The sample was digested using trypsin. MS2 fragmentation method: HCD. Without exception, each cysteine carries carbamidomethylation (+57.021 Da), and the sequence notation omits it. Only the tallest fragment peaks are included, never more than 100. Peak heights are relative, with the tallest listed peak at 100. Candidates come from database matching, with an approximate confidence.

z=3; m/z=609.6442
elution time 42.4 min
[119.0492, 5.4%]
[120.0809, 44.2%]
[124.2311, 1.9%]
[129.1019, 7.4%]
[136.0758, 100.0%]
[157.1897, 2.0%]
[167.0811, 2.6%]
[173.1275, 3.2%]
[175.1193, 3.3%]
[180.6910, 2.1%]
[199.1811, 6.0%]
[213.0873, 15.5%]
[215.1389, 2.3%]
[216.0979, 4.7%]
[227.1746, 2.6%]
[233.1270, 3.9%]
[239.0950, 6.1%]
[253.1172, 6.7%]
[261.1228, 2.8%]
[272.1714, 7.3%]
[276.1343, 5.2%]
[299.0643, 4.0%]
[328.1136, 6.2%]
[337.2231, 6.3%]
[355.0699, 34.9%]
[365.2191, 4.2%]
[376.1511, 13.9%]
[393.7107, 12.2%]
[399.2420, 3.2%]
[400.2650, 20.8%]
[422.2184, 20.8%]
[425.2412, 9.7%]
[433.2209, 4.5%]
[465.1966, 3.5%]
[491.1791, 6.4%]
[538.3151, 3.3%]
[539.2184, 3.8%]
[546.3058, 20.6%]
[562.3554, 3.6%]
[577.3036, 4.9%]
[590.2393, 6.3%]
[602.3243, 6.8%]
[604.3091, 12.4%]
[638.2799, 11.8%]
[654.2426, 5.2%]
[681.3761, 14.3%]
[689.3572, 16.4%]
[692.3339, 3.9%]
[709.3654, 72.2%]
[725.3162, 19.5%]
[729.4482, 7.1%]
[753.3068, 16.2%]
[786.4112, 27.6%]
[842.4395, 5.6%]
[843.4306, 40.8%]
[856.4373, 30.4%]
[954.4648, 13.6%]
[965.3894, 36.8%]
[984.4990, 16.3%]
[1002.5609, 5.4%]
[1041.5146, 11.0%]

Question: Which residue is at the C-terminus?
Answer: R, arginine.

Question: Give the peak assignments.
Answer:
- y1 +R, 175.1193
- y2 +P, 272.1714
- y3 +K, 400.2650
- y5 +SN[+0.9840], 602.3243
- y6 +S, 689.3572
- y7 +P, 786.4112
- y7++, 393.7107
- y8 +G, 843.4306
- y8++, 422.2184
- b3 +RFE, 433.2209
- b4 +L, 546.3058
- b5 +Y, 709.3654
- b6 +F, 856.4373
- b7 +Q, 984.4990
- b8 +G, 1041.5146
- y9-NH3, 954.4648
- b5-NH3, 692.3339
- a5, 681.3761
- internal FQ, 276.1343
- imm(F), 120.0809
- imm(Y), 136.0758

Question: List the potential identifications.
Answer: RFELYFQGPSSN[+0.9840]KPR 0.99

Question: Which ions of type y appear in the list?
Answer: y1, y2, y3, y5, y6, y7 and y8.

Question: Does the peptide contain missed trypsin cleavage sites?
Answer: missed=1; after R1.